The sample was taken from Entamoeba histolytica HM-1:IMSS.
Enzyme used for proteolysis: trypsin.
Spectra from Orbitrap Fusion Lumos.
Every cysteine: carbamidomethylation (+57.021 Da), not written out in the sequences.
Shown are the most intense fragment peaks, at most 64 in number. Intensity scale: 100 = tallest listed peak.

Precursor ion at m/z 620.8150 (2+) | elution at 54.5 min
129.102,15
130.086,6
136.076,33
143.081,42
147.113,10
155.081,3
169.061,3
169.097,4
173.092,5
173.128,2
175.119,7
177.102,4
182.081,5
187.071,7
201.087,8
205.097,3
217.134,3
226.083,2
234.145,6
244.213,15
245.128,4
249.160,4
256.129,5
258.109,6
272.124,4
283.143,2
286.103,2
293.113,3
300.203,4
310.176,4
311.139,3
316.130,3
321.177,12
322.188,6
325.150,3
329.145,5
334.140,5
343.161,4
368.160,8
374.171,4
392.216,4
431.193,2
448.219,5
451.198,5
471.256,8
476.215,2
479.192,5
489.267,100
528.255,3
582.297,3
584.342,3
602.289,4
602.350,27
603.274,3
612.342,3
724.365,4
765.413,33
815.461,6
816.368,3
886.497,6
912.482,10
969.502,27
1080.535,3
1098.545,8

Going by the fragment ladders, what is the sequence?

In neutral form, the 2+ precursor at m/z 620.8150 has a mass of 1239.615 Da.

y-ion series, C-terminus onward, starting at 19.018 (water plus a proton):
y1 147.113: +128.095 = K
y2 234.145: +87.032 = S
y3 321.177: +87.032 = S
y4 392.216: +71.039 = A
y5 489.267: +97.051 = P
y6 602.350: +113.083 = L/I
y7 765.413: +163.063 = Y
y8 912.482: +147.069 = F
y9 969.502: +57.020 = G
y10 1098.545: +129.043 = E
Delta mass, final y ion to intact peptide (MH+): 142.08 = a gap consistent with A + A

b ions, from the N-terminus, starting at a proton (1.007):
b2 143.081: +142.074 = a gap consistent with A + A
b3 272.124: +129.043 = E
b4 329.145: +57.021 = G
b5 476.215: +147.070 = F

Result: {142.074}EGFYLPASSK, incomplete where a mass is shown. I and L are not distinguished.

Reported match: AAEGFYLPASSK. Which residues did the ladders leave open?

- AA: calculated 142.074, observed 142.074
Calculated mass 1239.614 Da; observed 1239.615 Da.

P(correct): 0.99
Peak labels: 147.113 = y1, 234.145 = y2, 321.177 = y3, 392.216 = y4, 489.267 = y5, 602.350 = y6, 765.413 = y7, 912.482 = y8, 969.502 = y9, 1098.545 = y10, 143.081 = b2, 272.124 = b3, 329.145 = b4, 476.215 = b5, 129.102 = y1-H2O, 130.086 = y1-NH3, 471.256 = y5-H2O, 584.342 = y6-H2O, 1080.535 = y10-H2O, 448.219 = a5, 169.061 = int EG-H2O, 169.097 = int PA, 173.092 = int AE-CO, 177.102 = int GF-CO, 187.071 = int EG, 201.087 = int AE, 205.097 = int GF, 256.129 = int PAS, 258.109 = int AEG, 283.143 = int FY-CO, 311.139 = int FY, 316.130 = int EGF-H2O, 334.140 = int EGF, 343.161 = int PASS, 368.160 = int GFY, 136.076 = immonium Y